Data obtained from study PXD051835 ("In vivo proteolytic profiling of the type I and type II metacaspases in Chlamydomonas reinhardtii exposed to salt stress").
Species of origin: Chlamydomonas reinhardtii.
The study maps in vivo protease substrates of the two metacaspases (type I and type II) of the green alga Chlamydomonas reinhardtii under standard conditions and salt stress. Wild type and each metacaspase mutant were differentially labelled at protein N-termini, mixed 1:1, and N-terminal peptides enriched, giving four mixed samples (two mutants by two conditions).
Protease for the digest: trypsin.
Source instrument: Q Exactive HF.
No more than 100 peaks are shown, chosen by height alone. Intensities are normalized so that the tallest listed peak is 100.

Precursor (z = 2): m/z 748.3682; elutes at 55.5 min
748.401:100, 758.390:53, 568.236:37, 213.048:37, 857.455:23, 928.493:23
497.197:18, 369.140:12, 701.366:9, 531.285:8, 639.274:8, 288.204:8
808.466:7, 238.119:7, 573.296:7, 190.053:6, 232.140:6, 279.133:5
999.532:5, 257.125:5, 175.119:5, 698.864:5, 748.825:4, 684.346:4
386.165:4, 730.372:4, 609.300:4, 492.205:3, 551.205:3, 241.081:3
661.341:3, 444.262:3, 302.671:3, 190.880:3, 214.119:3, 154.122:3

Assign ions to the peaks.
y10	758.390
b5	568.236
y11	857.455
y12	928.493
b4	497.197
b3	369.140
y9	701.366
b6	639.274
y2	232.140
y13	999.532
int(QQ)	257.125
y1	175.119
y9-NH3	684.346
int(EQQ)	386.165
b5-NH3	551.205
b2	241.081
int(VGG)	214.119

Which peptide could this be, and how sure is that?
(pyro)-QEQQAAVGGGAAAAAGR
Conf.: 99%
Other candidates: -

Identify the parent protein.
RBR-type E3 ubiquitin transferase (CHLRE_05g238374v5, A0A2K3DT04), residues 770 to 786.